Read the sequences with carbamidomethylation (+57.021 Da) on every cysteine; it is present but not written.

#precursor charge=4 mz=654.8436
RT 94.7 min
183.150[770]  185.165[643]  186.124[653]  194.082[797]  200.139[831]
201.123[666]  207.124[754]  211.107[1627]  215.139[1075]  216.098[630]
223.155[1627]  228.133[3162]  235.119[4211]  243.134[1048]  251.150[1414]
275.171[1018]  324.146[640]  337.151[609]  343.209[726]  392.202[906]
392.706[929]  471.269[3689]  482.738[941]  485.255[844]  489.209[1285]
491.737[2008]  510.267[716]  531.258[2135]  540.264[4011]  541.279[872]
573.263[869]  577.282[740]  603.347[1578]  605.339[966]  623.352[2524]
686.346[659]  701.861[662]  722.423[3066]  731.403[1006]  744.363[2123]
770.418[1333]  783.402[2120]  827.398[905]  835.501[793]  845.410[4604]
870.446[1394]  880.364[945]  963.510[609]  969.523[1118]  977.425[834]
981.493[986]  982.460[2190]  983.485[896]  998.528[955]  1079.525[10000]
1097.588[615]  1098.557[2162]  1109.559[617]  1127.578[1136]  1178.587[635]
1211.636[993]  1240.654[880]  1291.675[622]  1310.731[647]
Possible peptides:
1. VQSIFHGTLNVELVPHTSADQPAR, probability 0.90
Modified residues: none
Theoretical neutral mass: 2615.3456 Da
Mass error: -0.1 ppm
Share of listed intensity explained: 54%
Cleavages seen: 10 of 23
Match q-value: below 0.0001
Neutral mass: 2615.345 Da
Stretches of unproven order: V1-Q2, S3-T8, L9-E12, S18-D20, P22-R24
Labelled peaks:
343.209,y3
471.269,y4
744.363,y7
845.410,y8
982.460,y9
491.737,y9^2
1079.525,y10
540.264,y10^2
1178.587,y11
1291.675,y12
228.133,b2
870.446,b8
827.398,y8-H2O
482.738,y9-H2O^2
531.258,y10-H2O^2
701.861,y13-H2O^2
211.107,b2-NH3
200.139,a2
201.123,int(SI)
207.124,int(PH-CO)
215.139,int(TL)
216.098,int(QS)
235.119,int(PH)
243.134,int(EL)

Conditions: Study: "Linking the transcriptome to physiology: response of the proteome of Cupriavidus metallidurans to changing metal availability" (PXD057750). The sample material stems from Cupriavidus metallidurans CH34. Sample details: medium: Tris-buffered mineral salt medium with sodium gluconate. The digesting enzyme was trypsin. The spectra come from Orbitrap Exploris 480, and fragmentation was by HCD.